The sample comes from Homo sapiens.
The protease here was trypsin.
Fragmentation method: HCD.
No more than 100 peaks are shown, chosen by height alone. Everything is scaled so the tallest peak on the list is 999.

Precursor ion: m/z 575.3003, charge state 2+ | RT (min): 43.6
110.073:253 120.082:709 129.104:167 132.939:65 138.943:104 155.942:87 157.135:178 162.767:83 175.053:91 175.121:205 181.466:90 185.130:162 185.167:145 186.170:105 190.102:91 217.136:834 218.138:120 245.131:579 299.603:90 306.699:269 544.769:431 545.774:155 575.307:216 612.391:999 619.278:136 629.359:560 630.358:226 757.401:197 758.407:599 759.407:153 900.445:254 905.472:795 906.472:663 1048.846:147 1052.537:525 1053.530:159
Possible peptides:
- PFFEGHFLR (secure, 99%)
Modifications: none; Precursor error: +8.1 ppm; Intensity explained: 58%; Taxon: Homo sapiens; Precursor neutral mass: 1148.586 Da; Order taken from the database: G5-L8
Peak annotations:
110.07: immonium H
120.08: immonium F
175.12: y(1)
217.14: a(2)
218.14: a(2) 13C
245.13: b(2)
629.36: y(5)
630.36: y(5) 13C
758.41: y(6)
759.41: y(6) 13C
905.47: y(7)
906.47: y(7) 13C
1052.54: y(8)